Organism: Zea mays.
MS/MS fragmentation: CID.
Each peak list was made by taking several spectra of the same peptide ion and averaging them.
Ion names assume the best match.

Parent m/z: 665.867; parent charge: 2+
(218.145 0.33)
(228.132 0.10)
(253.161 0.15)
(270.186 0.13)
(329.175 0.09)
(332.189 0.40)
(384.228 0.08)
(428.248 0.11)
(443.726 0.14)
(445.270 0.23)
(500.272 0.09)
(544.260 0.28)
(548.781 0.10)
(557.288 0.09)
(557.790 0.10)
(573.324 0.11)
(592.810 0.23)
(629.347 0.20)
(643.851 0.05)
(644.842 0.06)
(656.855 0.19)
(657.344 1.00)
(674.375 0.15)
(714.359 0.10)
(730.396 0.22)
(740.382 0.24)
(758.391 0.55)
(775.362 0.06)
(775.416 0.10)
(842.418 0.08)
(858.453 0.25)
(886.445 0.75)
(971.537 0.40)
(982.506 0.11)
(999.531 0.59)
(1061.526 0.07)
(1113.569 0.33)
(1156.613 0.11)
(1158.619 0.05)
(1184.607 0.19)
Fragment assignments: y2 218.145, internal LN 228.132, b2-NH3 253.161, b2 270.186, b5(2+) 329.175, y3 332.189, b3 384.228, y4-NH3 428.248, b7(2+) 443.726, y4 445.270, b8(2+) 500.272, b4 544.260, b9-NH3(2+) 548.781, b9(2+) 557.288, b9(2+) iso1 557.790, y5 573.324, b10(2+) 592.810, a5 629.347, parent-H2O(2+) 656.855, b5 657.344, y6 674.375, a6 730.396, b6-H2O 740.382, b6 758.391, a7 858.453, b7 886.445, a8 971.537, b8-NH3 982.506, b8 999.531, y9 1061.526, b9 1113.569, a10 1156.613, b10 1184.607
Peptide call: IRNC(+57.02)LTQLNAK (prob. 0.99)
Elemental formula: C55H99N19O17S
Calculated mass: 1329.7187 Da
Share of listed intensity explained: 94%
Bonds covered: 9 of 10
Protein: Phosphoenolpyruvate carboxylase 1 (PEP1, P04711)
Species: Zea mays
Order not shown by the fragments: I1-R2